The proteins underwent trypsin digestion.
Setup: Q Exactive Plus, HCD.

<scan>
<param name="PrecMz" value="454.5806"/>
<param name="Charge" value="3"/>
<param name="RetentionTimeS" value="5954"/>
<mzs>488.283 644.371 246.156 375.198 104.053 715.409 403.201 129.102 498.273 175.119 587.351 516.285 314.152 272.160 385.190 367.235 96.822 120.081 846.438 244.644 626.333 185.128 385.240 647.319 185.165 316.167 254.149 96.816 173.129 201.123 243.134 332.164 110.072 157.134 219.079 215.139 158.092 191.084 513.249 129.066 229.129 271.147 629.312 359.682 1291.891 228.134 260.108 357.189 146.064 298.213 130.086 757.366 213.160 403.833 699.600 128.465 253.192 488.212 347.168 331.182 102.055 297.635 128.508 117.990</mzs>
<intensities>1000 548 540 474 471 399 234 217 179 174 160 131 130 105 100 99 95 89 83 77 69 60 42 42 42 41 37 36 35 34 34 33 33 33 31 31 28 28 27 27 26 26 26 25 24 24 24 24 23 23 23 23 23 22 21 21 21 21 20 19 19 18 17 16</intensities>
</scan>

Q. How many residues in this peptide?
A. The peptide has 13 residues.

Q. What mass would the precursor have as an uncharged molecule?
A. 1360.720 Da, i.e. (m/z − 1.00728) × 3.

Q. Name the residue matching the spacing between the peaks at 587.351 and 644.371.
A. The residue matching the gap of 57.020 is glycine (G), residue mass 57.021.

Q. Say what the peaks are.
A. 175.12 -> y1 +R; 246.16 -> y2 +A; 375.20 -> y3 +E; 488.28 -> y4 +L; 244.64 -> y4^2+; 587.35 -> y5 +V; 644.37 -> y6 +G; 715.41 -> y7 +A; 219.08 -> b2 +MS; 332.16 -> b3 +I; 403.20 -> b4 +A; 516.29 -> b5 +I; 647.32 -> b6 +M; 158.09 -> y1-NH3; 229.13 -> y2-NH3; 357.19 -> y3-H2O; 314.15 -> b3-H2O; 385.19 -> b4-H2O; 498.27 -> b5-H2O; 629.31 -> b6-H2O; 757.37 -> b8-H2O; 191.08 -> a2; 129.07 -> int AG; 157.13 -> int IA-CO; 173.13 -> int SI-CO; 185.13 -> int IA; 185.17 -> int VL-CO; 201.12 -> int SI; 213.16 -> int VL; 215.14 -> int LE-CO; 228.13 -> int AGV; 243.13 -> int LE; 254.15 -> int SIA-H2O; 260.11 -> int MAG; 272.16 -> int SIA; 298.21 -> int IAI; 316.17 -> int AIM; 102.06 -> imm(E); 104.05 -> imm(M)

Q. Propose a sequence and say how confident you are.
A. MSIAIMAGVLEAR [99%]

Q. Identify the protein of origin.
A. Bifunctional aspartokinase/homoserine dehydrogenase 1 (thrA, P00561), residues 129 to 141.

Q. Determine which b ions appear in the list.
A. b2, b3, b4, b5 and b6.

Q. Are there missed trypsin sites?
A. Zero.

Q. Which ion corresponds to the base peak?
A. m/z 488.283: y4, the last 4 residues (LEAR), charge 1+.